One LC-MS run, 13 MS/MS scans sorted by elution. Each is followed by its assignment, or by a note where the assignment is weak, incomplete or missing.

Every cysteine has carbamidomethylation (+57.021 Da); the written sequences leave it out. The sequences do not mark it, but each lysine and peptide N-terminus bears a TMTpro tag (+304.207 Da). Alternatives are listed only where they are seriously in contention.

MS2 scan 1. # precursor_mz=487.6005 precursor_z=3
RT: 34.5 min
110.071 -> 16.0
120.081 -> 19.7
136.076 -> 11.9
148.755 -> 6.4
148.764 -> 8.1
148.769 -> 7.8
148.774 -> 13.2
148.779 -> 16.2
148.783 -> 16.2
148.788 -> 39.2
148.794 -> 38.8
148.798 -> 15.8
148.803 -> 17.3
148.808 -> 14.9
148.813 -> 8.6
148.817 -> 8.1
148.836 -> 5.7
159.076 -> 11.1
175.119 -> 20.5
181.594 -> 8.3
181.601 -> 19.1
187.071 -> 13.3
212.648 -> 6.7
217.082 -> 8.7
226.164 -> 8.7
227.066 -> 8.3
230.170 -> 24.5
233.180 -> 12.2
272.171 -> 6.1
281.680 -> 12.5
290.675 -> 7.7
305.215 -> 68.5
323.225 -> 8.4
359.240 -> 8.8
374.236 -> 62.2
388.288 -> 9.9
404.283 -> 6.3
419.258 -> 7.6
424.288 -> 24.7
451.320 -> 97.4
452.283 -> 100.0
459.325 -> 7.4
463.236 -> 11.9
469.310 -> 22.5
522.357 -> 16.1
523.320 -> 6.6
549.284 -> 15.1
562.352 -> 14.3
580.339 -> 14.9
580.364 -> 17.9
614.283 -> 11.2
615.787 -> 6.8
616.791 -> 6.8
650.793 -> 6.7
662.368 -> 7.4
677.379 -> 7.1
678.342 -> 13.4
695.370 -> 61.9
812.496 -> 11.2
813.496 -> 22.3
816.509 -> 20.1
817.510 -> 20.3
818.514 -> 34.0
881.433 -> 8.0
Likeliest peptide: FQDADEK 99%
Neutral mass: 1459.780 Da
What each peak is:
120.08,imm. F
226.16,y1(2+)
281.68,y2-H2O(2+)
305.22,cleaved tag
424.29,a1
451.32,y1
452.28,b1
562.35,y2-H2O
580.34,b2
580.36,y2
677.38,y3-H2O
678.34,b3-NH3
695.37,b3
881.43,b5

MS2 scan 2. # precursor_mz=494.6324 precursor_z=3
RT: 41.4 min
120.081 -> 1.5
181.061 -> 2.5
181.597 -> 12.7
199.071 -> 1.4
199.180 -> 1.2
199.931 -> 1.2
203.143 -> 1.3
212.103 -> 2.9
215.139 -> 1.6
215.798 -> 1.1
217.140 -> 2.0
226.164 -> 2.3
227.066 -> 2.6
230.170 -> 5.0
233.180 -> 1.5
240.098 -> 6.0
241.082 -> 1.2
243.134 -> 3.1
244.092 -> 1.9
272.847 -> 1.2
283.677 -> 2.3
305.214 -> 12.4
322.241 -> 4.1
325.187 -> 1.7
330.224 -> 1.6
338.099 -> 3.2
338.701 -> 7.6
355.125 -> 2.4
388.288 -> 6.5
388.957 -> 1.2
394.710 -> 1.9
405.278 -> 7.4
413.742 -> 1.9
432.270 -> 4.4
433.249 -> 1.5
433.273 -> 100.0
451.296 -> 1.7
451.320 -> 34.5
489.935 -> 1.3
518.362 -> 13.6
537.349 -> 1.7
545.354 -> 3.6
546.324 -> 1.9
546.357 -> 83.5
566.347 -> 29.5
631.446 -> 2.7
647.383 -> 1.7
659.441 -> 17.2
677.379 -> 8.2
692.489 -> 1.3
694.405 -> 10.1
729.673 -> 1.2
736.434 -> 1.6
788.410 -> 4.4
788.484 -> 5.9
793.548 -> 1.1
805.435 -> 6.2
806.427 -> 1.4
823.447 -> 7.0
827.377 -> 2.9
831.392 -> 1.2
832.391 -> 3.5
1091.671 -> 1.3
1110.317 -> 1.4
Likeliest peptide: QIIEQDK 99%
Neutral mass: 1480.875 Da
What each peak is:
215.14,int. IE-CO
226.16,y1(2+)
243.13,int. IE
244.09,int. QD
283.68,y2(2+)
305.21,cleaved tag
338.70,y3-H2O(2+)
405.28,a1
433.27,b1
451.32,y1
518.36,a2
546.36,b2
566.35,y2
631.45,a3
659.44,b3
677.38,y3-NH3
694.41,y3
788.48,b4
805.44,y4-H2O
806.43,y4-NH3
823.45,y4

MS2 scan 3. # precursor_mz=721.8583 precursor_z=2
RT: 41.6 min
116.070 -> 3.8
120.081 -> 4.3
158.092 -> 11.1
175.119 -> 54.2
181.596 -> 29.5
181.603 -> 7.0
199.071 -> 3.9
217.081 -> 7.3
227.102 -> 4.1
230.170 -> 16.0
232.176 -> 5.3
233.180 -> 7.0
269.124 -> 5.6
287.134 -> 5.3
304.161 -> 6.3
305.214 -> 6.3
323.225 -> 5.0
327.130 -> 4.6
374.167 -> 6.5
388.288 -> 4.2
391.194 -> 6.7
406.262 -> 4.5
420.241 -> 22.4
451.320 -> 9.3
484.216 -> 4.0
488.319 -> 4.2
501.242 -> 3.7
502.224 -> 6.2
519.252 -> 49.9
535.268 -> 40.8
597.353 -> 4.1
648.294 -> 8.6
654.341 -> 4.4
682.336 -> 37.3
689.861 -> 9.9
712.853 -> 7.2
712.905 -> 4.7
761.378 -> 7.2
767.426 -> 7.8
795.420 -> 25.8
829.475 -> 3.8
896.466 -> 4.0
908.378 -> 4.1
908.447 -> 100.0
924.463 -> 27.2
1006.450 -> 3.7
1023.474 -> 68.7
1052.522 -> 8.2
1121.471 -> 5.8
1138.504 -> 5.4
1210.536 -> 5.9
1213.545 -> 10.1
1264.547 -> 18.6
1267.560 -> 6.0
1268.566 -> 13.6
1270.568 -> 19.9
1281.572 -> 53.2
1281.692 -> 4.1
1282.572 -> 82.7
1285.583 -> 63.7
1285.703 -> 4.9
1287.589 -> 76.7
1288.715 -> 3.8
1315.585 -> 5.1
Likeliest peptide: DDFLEQSER 99%
Neutral mass: 1441.702 Da
What each peak is:
120.08,imm. F
158.09,y1-NH3
175.12,y1
199.07,int. SE-H2O
217.08,int. SE
287.13,y2-NH3
304.16,y2
305.21,cleaved tag
374.17,y3-NH3
391.19,y3
420.24,b1
501.24,y4-H2O
502.22,y4-NH3
519.25,y4
535.27,b2
648.29,y5
654.34,a3
682.34,b3
712.85,precursor-H2O(2+)
761.38,y6
767.43,a4
795.42,b4
896.47,a5
908.45,y7
924.46,b5
1006.45,y8-NH3
1023.47,y8
1052.52,b6

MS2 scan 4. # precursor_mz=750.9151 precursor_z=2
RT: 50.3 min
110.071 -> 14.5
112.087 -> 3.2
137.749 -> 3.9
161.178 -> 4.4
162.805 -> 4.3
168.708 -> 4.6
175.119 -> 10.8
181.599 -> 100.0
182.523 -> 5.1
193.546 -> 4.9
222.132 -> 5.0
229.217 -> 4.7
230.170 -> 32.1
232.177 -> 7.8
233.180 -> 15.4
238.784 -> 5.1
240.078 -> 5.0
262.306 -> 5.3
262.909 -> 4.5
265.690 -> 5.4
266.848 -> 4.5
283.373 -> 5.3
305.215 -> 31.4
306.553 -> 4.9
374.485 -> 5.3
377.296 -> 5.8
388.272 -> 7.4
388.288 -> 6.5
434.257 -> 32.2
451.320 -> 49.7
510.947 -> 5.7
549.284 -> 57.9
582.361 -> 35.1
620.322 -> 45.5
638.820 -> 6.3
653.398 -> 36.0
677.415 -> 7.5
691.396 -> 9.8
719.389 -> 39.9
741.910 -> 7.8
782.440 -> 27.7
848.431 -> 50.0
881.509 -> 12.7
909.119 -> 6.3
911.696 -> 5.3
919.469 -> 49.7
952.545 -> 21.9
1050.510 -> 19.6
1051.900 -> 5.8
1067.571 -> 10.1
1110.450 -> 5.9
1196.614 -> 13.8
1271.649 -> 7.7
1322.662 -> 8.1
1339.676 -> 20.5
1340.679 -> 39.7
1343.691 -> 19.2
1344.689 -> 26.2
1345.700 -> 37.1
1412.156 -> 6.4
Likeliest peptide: EDAVEAMK 99%
Neutral mass: 1499.816 Da
What each peak is:
305.22,cleaved tag
434.26,b1
451.32,y1
549.28,b2
582.36,y2
620.32,b3
653.40,y3
691.40,a4
719.39,b4
741.91,precursor-H2O(2+)
782.44,y4
848.43,b5
881.51,y5
919.47,b6
952.55,y6
1050.51,b7
1067.57,y7

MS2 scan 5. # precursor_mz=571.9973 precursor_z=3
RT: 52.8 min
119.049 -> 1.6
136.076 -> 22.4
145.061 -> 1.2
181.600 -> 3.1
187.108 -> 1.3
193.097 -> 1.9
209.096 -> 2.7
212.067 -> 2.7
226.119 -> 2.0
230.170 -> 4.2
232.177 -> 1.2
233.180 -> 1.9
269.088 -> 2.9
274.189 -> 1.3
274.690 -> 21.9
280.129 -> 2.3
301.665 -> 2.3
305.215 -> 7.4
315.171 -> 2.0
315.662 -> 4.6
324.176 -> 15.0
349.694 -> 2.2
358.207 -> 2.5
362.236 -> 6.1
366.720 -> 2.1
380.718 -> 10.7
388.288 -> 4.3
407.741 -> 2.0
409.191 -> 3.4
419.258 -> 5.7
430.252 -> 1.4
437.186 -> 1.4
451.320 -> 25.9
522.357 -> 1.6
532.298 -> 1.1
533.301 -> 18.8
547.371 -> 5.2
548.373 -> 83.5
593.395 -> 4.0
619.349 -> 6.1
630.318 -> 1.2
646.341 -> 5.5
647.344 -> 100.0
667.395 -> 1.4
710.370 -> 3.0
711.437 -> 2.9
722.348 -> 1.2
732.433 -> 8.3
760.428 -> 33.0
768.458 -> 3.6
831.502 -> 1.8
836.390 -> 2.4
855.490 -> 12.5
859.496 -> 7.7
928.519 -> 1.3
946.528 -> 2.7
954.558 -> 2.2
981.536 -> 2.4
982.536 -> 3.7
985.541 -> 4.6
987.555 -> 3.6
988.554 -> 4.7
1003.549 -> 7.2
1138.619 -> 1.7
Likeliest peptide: GGNNLVSGYPK 99%
Neutral mass: 1712.970 Da
What each peak is:
136.08,imm. Y
145.06,int. SG
187.11,int. VS
274.69,y2(2+)
305.22,cleaved tag
362.24,b1
419.26,b2
451.32,y1
533.30,b3
548.37,y2
619.35,a4
630.32,b4-NH3
647.34,b4
711.44,y3
732.43,a5
760.43,b5
768.46,y4
831.50,a6
855.49,y5
859.50,b6
928.52,b7-H2O
946.53,b7
954.56,y6
985.54,b8-H2O
1003.55,b8

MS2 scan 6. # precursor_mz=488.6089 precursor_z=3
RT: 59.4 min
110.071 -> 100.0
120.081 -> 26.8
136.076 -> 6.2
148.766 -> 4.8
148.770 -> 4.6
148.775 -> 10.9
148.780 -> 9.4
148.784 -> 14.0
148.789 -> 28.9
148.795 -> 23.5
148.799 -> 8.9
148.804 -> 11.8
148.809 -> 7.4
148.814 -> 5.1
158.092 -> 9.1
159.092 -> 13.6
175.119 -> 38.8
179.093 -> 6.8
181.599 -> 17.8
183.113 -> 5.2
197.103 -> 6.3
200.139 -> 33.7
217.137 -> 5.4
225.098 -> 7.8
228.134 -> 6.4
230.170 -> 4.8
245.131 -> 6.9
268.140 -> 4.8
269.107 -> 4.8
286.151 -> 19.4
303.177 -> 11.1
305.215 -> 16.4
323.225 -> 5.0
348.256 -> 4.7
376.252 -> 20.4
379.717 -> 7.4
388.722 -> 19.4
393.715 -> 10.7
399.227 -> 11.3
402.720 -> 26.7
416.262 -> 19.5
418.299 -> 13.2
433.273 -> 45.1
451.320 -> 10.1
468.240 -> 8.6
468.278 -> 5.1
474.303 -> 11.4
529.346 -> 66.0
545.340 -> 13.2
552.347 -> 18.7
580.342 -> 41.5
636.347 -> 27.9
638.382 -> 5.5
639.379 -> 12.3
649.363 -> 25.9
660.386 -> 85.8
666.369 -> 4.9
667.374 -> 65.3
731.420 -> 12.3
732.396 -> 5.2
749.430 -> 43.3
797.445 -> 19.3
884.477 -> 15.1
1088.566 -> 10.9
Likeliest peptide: AGFSHMLIQR 99%
Neutral mass: 1462.805 Da
What each peak is:
110.07,imm. H
120.08,imm. F
158.09,y1-NH3
175.12,y1
197.10,int. SH-CO
217.14,int. ML-CO
225.10,int. SH
245.13,int. ML
269.11,int. HM
286.15,y2-NH3
303.18,y2
305.22,cleaved tag
348.26,a1
376.25,b1
393.72,b5-H2O(2+)
399.23,y6(2+)
402.72,b5(2+)
416.26,y3
433.27,b2
468.24,b6(2+)
529.35,y4
552.35,a3
580.34,b3
636.35,b9-H2O(2+)
639.38,a4
649.36,b4-H2O
660.39,y5
667.37,b4
797.45,y6
884.48,y7
1088.57,y9

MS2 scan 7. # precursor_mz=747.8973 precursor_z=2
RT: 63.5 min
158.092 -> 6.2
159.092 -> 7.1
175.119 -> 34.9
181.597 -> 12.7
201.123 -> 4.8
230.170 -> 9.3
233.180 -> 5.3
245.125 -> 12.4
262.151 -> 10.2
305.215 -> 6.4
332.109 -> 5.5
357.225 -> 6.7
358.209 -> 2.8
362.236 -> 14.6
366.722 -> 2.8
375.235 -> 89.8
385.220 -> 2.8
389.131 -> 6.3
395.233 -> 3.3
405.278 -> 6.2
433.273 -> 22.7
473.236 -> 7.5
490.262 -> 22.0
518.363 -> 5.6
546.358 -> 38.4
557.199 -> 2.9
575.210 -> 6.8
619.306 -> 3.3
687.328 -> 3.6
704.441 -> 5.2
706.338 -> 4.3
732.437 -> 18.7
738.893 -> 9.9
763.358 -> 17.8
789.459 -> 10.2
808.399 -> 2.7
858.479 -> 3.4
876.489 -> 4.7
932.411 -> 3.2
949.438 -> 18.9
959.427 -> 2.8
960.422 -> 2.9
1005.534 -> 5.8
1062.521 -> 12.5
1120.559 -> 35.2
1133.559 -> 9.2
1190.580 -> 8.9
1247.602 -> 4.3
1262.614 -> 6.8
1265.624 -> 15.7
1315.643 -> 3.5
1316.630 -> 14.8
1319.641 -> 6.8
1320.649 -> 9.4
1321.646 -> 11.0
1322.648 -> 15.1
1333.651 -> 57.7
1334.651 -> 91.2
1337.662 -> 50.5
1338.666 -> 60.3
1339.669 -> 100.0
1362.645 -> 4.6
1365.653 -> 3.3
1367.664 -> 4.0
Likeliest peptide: GALWGSEDISR 99%
Neutral mass: 1493.780 Da
What each peak is:
158.09,y1-NH3
159.09,imm. W
175.12,y1
201.12,int. IS
245.13,y2-NH3
262.15,y2
305.22,cleaved tag
332.11,int. SED
357.23,y3-H2O
358.21,y3-NH3
362.24,b1
375.24,y3
389.13,int. GSED
405.28,a2
433.27,b2
473.24,y4-NH3
490.26,y4
518.36,a3
546.36,b3
619.31,y5
704.44,a4
706.34,y6
732.44,b4
738.89,precursor-H2O(2+)
763.36,y7
789.46,b5
858.48,b6-H2O
876.49,b6
932.41,y8-NH3
949.44,y8
1005.53,b7
1062.52,y9
1120.56,b8
1133.56,y10

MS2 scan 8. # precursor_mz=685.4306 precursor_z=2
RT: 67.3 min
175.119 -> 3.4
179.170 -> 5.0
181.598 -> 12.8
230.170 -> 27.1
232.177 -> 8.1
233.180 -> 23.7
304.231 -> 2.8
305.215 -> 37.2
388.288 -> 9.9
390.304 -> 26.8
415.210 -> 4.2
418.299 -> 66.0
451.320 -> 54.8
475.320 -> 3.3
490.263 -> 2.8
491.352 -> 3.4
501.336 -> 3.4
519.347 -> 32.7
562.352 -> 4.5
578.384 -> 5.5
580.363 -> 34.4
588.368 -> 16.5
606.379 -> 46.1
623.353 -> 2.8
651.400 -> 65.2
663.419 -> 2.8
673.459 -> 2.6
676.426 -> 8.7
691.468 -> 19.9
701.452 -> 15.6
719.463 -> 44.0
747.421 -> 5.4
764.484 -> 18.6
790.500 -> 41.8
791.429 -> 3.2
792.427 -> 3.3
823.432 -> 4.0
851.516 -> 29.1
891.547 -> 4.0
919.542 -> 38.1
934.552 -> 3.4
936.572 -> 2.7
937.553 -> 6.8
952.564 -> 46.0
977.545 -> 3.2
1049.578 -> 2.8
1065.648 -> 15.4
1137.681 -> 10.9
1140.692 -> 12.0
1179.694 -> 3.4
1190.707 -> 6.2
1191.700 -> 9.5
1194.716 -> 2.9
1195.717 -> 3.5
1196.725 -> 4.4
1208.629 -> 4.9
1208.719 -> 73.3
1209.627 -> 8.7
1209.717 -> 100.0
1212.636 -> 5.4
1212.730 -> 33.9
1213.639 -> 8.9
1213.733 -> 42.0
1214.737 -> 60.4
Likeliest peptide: LTSIAEK 98%
Neutral mass: 1368.847 Da
What each peak is:
305.22,cleaved tag
390.30,a1
418.30,b1
451.32,y1
491.35,a2
501.34,b2-H2O
519.35,b2
562.35,y2-H2O
578.38,a3
580.36,y2
588.37,b3-H2O
606.38,b3
651.40,y3
676.43,precursor-H2O(2+)
691.47,a4
701.45,b4-H2O
719.46,b4
764.48,y4
790.50,b5
851.52,y5
891.55,a6
919.54,b6
934.55,y6-H2O
952.56,y6

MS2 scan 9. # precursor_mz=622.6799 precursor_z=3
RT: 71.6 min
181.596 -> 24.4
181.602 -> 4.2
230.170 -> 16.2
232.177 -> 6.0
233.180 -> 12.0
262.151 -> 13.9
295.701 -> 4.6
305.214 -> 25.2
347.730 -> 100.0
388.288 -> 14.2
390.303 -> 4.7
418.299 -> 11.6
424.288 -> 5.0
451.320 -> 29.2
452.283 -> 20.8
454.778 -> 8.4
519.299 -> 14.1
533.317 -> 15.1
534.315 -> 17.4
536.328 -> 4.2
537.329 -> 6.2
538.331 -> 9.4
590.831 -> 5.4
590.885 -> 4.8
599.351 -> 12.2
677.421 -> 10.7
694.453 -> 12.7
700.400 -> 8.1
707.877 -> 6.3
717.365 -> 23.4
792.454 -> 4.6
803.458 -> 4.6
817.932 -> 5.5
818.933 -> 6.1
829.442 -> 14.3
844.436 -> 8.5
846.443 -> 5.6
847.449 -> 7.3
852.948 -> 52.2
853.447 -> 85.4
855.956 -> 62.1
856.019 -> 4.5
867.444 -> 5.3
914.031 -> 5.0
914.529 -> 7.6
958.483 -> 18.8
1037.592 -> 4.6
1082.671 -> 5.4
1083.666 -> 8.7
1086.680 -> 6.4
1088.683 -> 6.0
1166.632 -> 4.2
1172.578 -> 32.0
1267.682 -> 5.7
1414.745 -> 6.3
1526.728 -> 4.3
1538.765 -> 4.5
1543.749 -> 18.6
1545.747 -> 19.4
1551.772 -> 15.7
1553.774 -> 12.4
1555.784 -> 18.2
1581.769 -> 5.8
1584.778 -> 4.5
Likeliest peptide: FFTEEVDSRK 99%
Neutral mass: 1865.018 Da
What each peak is:
295.70,y2-NH3(2+)
305.21,cleaved tag
347.73,y3(2+)
424.29,a1
451.32,y1
452.28,b1
454.78,y5(2+)
519.30,y6(2+)
599.35,b2
677.42,y3-NH3
694.45,y3
700.40,b3
707.88,y9(2+)
792.45,y4-NH3
829.44,b4
958.48,b5
1037.59,y6
1166.63,y7
1172.58,b7
1267.68,y8
1414.75,y9

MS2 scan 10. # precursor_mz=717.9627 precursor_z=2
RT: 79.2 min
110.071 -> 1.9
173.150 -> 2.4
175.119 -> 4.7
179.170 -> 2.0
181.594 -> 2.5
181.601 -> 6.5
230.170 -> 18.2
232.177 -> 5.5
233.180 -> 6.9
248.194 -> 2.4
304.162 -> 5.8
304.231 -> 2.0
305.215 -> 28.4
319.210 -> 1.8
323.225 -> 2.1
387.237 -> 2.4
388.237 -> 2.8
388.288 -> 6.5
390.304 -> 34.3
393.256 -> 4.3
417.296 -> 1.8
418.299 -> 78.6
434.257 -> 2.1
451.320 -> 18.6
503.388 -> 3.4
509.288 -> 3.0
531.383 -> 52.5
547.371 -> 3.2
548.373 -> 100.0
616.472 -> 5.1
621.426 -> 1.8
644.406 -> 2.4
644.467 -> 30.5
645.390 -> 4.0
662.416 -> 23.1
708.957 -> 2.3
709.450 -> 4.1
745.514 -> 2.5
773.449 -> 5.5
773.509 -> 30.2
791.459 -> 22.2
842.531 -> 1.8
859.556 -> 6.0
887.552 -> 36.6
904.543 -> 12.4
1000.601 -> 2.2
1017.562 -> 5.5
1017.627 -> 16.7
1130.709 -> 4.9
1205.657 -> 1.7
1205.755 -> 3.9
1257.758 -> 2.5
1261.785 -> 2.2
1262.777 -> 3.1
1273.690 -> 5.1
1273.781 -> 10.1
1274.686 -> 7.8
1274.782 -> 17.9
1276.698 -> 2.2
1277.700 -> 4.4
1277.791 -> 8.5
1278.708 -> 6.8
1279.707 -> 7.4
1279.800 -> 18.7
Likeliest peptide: LLLENPK 50%; else ILIENPK 50%
The I/L forms fit the peaks equally well.
Neutral mass: 1433.911 Da
What each peak is (first sequence):
305.22,cleaved tag
390.30,a1
418.30,b1
451.32,y1
503.39,a2
531.38,b2
548.37,y2
616.47,a3
644.41,y3-H2O
644.47,b3
645.39,y3-NH3
662.42,y3
708.96,precursor-H2O(2+)
709.45,precursor-NH3(2+)
745.51,a4
773.45,y4-H2O
773.51,b4
791.46,y4
859.56,a5
887.55,b5
904.54,y5
1000.60,y6-NH3
1017.63,y6

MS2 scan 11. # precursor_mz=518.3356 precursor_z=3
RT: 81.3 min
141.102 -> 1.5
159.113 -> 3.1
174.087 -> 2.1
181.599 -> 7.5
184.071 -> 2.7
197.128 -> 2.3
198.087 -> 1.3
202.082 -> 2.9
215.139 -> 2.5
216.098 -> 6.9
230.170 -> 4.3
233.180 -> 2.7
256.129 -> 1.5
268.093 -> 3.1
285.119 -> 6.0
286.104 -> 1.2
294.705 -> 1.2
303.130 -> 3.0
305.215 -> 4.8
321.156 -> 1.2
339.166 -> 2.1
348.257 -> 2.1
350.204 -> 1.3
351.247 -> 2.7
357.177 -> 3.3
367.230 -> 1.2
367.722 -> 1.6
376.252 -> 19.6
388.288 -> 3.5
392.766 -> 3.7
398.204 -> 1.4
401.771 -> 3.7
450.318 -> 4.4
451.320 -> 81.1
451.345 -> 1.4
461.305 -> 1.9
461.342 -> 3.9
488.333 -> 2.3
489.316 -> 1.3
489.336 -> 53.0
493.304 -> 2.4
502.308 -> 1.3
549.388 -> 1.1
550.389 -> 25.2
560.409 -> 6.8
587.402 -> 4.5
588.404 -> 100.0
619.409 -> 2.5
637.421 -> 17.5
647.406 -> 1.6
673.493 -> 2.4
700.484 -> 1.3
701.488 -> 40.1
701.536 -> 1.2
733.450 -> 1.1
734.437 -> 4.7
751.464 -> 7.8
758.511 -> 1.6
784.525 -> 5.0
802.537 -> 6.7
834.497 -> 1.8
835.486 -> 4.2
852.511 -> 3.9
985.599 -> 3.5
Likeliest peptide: ALVITNSVK 99%
Neutral mass: 1551.985 Da
What each peak is:
174.09,int. NS-CO
184.07,int. NS-H2O
197.13,int. IT-H2O
198.09,int. TN-H2O
202.08,int. NS
215.14,int. IT
216.10,int. TN
285.12,int. TNS-H2O
303.13,int. TNS
305.22,cleaved tag
348.26,a1
367.23,y4-H2O(2+)
367.72,y4-NH3(2+)
376.25,b1
451.32,y1
461.34,a2
489.34,b2
550.39,y2
560.41,a3
588.40,b3
619.41,y3-H2O
637.42,y3
673.49,a4
701.49,b4
733.45,y4-H2O
734.44,y4-NH3
751.46,y4
784.53,b5-H2O
802.54,b5
834.50,y5-H2O
835.49,y5-NH3
852.51,y5
985.60,b7-H2O

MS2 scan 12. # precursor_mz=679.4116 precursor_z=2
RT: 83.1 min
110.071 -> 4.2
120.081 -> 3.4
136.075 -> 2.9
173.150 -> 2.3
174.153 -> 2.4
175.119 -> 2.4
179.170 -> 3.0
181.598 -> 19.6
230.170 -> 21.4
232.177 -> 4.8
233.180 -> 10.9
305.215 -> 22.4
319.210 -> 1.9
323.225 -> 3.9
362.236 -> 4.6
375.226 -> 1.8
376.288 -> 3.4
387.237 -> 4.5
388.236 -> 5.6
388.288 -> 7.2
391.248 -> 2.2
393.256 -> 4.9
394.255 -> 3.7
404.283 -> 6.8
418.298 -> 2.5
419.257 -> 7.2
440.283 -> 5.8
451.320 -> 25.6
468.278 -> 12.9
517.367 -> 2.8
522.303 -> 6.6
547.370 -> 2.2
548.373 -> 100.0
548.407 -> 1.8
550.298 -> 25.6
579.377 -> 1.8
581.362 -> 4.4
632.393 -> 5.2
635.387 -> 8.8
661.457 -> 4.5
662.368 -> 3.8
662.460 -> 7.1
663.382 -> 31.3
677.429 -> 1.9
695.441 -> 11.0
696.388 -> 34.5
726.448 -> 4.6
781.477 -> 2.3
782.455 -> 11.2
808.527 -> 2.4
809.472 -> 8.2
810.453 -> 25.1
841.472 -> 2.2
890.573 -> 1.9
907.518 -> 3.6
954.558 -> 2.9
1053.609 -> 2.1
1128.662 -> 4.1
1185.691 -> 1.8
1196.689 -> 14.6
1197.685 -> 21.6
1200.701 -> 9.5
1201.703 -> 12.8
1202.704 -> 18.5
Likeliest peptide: GGMLFPK 99%
Neutral mass: 1356.809 Da
What each peak is:
120.08,imm. F
305.22,cleaved tag
362.24,b1
419.26,b2
451.32,y1
522.30,a3
548.37,y2
550.30,b3
635.39,a4
663.38,b4
677.43,y3-H2O
695.44,y3
782.46,a5
808.53,y4
810.45,b5

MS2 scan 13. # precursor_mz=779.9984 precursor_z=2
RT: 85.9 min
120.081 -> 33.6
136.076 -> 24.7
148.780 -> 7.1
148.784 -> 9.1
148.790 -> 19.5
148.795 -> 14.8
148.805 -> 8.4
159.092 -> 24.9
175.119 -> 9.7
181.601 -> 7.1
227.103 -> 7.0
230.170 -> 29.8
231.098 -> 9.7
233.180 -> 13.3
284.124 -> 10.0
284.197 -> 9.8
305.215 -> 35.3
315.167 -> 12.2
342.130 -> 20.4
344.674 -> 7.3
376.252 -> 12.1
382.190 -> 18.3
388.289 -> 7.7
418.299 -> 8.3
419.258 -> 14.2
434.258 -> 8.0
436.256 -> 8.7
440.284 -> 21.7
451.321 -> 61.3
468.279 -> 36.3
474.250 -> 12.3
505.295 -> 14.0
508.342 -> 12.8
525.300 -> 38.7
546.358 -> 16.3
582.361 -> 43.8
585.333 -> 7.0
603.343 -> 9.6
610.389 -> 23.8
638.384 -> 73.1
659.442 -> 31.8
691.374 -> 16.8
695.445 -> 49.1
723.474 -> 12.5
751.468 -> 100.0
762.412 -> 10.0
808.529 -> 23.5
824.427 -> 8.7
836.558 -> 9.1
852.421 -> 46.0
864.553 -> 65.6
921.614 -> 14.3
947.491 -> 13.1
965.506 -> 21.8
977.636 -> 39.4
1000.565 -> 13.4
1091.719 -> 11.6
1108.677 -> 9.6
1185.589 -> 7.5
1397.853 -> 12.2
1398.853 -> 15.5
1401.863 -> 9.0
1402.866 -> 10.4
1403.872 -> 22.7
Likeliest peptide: YGLLILMK 99%
Neutral mass: 1557.982 Da
What each peak is:
136.08,imm. Y
284.20,int. GLL
305.22,cleaved tag
440.28,a1
451.32,y1
468.28,b1
525.30,b2
546.36,y7(2+)
582.36,y2
610.39,a3
638.38,b3
695.45,y3
723.47,a4
751.47,b4
808.53,y4
836.56,a5
864.55,b5
921.61,y5
977.64,b6
1091.72,y7
1108.68,b7

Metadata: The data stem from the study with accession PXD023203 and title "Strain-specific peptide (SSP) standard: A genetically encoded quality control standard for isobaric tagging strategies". The sample material stems from Mus musculus. Experimental condition: material: liver; mixed channels: liver from 8 mouse strains (129S1/SvImJ, A/J, C57BL/6J, CAST/EiJ, NOD/ShiLtJ, NZO/HlLtJ, PWK/PhJ, WSB/EiJ). For digestion, trypsin was used. Which instrument and fragmentation? Orbitrap Eclipse and HCD.